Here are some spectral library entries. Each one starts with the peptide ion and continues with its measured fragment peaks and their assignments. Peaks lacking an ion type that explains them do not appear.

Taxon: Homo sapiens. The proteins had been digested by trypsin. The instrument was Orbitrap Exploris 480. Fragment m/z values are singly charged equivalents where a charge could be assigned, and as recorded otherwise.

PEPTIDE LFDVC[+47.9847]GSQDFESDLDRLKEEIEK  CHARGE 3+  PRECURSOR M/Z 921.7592
> 233.165 96 = a2
> 258.145 20 = y2-H2O
> 261.159 32 = b2
> 276.155 21 = y2
> 376.187 100 = b3
> 447.261 25 = a4
> 475.255 31 = b4
> 647.320 21 = y5
> 737.892 26 = y12++
> 802.414 31 = y13++
> 875.946 26 = y14++
> 916.089 14 = p-NH3+++
> 933.464 41 = y15++
> 988.980 19 = y16-NH3++
> 997.484 22 = y16++
> 1041.004 28 = y17++
> 1061.007 21 = y18-NH3++
> 1069.514 75 = y18++
> 1145.014 65 = y19++
> 1252.058 48 = y21++
Est. probability: 90%

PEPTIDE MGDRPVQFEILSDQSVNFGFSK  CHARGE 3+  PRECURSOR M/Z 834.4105
> 392.692 16 = b7++
> 438.235 24 = y4
> 466.227 24 = b8++
> 530.748 100 = b9++
> 585.301 21 = y5
> 587.290 52 = b10++
> 643.832 15 = b11++
> 656.319 17 = b6
> 699.347 37 = y6
> 784.377 29 = b7
> 798.416 26 = y7
> 885.446 49 = y8
> 931.446 18 = b8
> 996.480 19 = y9-NH3
> 1013.508 27 = y9
> 1060.488 90 = b9
> 1128.535 40 = y10
> 1173.573 65 = b10
> 1198.543 12 = y11-NH3
> 1215.564 96 = y11
> 1286.656 26 = b11
> 1328.652 33 = y12
Est. probability: 99%